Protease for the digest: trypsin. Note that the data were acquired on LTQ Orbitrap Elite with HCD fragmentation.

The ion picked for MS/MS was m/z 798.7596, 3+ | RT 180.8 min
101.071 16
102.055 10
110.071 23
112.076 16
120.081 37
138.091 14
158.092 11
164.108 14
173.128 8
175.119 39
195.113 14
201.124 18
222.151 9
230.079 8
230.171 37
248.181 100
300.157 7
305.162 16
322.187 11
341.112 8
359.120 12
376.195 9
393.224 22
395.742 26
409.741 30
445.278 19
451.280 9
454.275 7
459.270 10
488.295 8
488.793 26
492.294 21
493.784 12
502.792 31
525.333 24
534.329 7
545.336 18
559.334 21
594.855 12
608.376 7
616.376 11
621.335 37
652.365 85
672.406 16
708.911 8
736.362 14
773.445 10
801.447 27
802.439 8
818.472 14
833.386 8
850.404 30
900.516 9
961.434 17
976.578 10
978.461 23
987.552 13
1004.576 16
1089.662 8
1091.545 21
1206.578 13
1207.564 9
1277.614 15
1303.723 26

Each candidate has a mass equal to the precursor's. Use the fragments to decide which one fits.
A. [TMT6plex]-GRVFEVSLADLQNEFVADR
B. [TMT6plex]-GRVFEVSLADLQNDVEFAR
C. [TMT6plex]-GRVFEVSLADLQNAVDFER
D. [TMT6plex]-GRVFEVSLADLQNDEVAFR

D, sequence [TMT6plex]-GRVFEVSLADLQNDEVAFR.

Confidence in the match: 99%
Marked peaks:
ion	m/z
y1 +R	175.119
y2 +F	322.187
y3 +A	393.224
y4 +V	492.294
y5 +E	621.335
y6 +D	736.362
y7 +N	850.404
y8 +Q	978.461
y9 +L	1091.545
y10 +D	1206.578
y11 +A	1277.614
b2 2+ +[TMT6plex]-GR	222.151
b5 +VFE	818.472
b5 2+	409.741
b6 2+ +V	459.270
b7 +S	1004.576
b7 2+	502.792
b8 2+ +L	559.334
b9 2+ +A	594.855
b10 +D	1303.723
b10 2+	652.365
b11 2+ +L	708.911
y1-NH3	158.092
y2-NH3	305.162
y3-NH3	376.195
y7-NH3	833.386
y8-NH3	961.434
b3-NH3	525.333
b4-NH3	672.406
b5-NH3	801.447
b6-NH3	900.516
b7-NH3	987.552
b7-H2O 2+	493.784
a7	976.578
int(SL-CO)	173.128
int(SL)	201.124
int(ND)	230.079
int(LAD)	300.157
int(NDE-H2O)	341.112
int(NDE)	359.120
Q immonium	101.071
E immonium	102.055
F immonium	120.081
whole tag	230.171